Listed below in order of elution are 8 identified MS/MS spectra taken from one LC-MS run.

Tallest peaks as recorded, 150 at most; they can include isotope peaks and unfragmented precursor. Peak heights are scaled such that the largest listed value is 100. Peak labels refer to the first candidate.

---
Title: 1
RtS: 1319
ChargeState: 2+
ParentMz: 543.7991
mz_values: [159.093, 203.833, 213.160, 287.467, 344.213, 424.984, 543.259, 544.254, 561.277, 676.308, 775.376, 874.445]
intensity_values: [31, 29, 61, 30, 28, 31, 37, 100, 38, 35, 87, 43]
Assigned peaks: 775.376 y8; 213.160 b2; 874.445 y9; 561.277 y6; 676.308 y7
Best hit: VLVVDGGGSQR
Confidence: 90%
Mods: none | Precursor mass error: +0.7 ppm | Bond coverage: 4 of 10

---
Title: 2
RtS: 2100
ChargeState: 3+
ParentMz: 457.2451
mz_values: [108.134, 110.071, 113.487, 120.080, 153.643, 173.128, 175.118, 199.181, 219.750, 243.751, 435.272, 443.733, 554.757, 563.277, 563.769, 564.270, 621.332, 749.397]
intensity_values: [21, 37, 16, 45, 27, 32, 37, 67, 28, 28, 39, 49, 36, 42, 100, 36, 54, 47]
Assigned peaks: 563.769 y9-17^2; 199.181 a2; 621.332 b5; 443.733 y7^2; 749.397 b6; 120.080 imm(F); 563.277 y9-18^2; 435.272 y3; 110.071 imm(H); 175.118 y1; 564.270 y9-17^2+i
Best hit: LIQEHQADFLR
Confidence: 99%
Mods: none | Precursor mass error: -1.1 ppm | Bond coverage: 5 of 10

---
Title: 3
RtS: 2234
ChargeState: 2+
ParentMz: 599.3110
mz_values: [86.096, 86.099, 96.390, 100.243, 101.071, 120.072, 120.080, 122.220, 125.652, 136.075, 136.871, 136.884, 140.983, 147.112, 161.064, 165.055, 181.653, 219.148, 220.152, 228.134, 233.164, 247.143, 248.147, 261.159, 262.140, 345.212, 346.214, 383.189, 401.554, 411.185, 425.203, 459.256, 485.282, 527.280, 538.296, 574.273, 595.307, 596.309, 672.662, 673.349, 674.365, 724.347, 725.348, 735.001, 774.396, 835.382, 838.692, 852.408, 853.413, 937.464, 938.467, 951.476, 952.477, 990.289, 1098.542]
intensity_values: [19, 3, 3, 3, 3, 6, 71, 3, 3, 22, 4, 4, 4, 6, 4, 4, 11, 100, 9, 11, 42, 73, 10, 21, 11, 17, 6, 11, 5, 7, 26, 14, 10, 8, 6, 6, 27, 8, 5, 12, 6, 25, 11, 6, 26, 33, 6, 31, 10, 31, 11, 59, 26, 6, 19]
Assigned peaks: 219.148 a2; 247.143 b2; 120.080 imm(F); 951.476 y8; 835.382 y7-17; 852.408 y7; 595.307 y5; 952.477 y8+i; 425.203 y3; 724.347 y6; 136.075 imm(Y); 1098.542 y9; 86.096 imm(L/I); 262.140 y2; 725.348 y6+i; 228.134 int(VQ); 853.413 y7+i; 248.147 b2+i; 220.152 a2+i; 596.309 y5+i; 147.112 y1; 101.071 imm(Q)
Best hit: VFVQEGIYDK
Confidence: 99%
Mods: none | Precursor mass error: -0.2 ppm | Bond coverage: 8 of 9

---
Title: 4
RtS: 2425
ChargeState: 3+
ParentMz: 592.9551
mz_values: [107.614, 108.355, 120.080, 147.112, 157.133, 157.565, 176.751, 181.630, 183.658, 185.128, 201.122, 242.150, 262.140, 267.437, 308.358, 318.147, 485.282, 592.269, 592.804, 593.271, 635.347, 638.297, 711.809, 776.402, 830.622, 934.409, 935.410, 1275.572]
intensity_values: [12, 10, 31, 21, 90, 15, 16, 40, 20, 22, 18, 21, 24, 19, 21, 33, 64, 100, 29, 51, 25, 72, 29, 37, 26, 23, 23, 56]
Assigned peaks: 157.133 a2; 638.297 y11^2; 1275.572 y11; 318.147 int(GLM[Oxidation]); 711.809 y12^2; 262.140 y2; 934.409 y8; 935.410 y8+i; 185.128 b2; 242.150 b3; 147.112 y1
Best hit: AIGLM[Oxidation]PMIDQGEKDDK
Confidence: 90%
Mods: oxidation on M5 | Precursor mass error: +0.1 ppm | Bond coverage: 7 of 15

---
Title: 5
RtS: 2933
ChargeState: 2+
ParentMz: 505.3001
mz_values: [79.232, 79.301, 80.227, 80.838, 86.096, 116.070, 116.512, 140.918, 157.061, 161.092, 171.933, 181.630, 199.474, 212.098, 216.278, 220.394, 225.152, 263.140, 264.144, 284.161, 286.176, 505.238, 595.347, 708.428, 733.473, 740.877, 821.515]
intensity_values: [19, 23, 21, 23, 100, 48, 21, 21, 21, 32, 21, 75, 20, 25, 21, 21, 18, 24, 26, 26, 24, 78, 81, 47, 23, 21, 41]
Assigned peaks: 86.096 imm(L/I); 595.347 y5; 708.428 y6; 821.515 y7; 161.092 a2; 284.161 b3-18; 286.176 int(ITA)
Best hit: STLITALYK
Confidence: 90%
Mods: none | Precursor mass error: +0.1 ppm | Bond coverage: 3 of 8

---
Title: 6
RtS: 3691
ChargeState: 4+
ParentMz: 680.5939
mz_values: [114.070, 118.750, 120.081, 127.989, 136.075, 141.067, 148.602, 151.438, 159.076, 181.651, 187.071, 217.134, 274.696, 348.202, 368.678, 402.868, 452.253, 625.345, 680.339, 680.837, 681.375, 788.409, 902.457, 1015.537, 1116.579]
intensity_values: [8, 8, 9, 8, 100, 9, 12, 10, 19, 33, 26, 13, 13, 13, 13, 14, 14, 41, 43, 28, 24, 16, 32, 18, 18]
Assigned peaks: 136.075 imm(Y); 625.345 y5; 902.457 y7; 187.071 b2; 159.076 a2; 1116.579 y9; 1015.537 y8; 788.409 y6; 348.202 int(PIH)
Best hit: GEYYSNRPPTPLLDTINYPIHMK
Confidence: 90%
Mods: none | Precursor mass error: -0.4 ppm | Bond coverage: 6 of 22

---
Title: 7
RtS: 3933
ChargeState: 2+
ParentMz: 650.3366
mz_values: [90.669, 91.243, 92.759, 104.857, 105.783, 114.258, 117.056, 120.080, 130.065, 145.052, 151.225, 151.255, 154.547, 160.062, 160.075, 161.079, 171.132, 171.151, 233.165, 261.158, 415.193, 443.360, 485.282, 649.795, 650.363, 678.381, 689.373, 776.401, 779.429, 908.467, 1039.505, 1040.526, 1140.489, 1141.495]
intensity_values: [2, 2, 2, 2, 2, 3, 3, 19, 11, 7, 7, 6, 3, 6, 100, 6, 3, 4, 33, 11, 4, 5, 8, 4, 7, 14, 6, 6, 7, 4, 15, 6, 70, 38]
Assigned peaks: 233.165 a2; 120.080 imm(F); 1039.505 y9; 678.381 y6; 261.158 b2; 779.429 y7; 908.467 y8
Best hit: FIMETPFSLSK
Confidence: 90%
Mods: none | Precursor mass error: +0.5 ppm | Bond coverage: 4 of 10

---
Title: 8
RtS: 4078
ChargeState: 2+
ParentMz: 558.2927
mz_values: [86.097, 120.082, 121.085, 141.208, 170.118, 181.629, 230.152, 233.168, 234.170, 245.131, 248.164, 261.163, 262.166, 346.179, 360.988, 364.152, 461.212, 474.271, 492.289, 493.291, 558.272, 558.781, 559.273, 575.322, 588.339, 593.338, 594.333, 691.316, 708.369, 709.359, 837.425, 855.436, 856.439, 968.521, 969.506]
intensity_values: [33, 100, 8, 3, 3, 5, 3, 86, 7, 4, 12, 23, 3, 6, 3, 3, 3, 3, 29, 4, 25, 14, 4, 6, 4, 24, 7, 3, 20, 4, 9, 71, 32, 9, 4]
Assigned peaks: 120.082 imm(F); 233.168 a2; 855.436 y7; 86.097 imm(L/I); 856.439 y7+i; 492.289 y4; 593.338 y5; 261.163 b2; 708.369 y6; 248.164 y2; 968.521 y8; 837.425 y7-18; 121.085 imm(F)+i; 234.170 a2+i; 346.179 int(TPF); 575.322 y5-18; 493.291 y4+i; 245.131 int(PF); 262.166 b2+i; 461.212 int(FDTP); 230.152 y2-18
Best hit: FLFDTPFTK
Confidence: 99%
Mods: none | Precursor mass error: +0.9 ppm | Bond coverage: 6 of 8

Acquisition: Source organism: Arabidopsis thaliana. Experimental condition: material: seedlings; time: 1 week old; genotype: gyf-1 complemented with pGYF1-GYF1-GFP; treatment: GFP-Trap pull-down; extract: GFP-Trap immunoprecipitate, on-bead digest. enzyme=trypsin. Instrument and fragmentation method: Orbitrap Eclipse, HCD.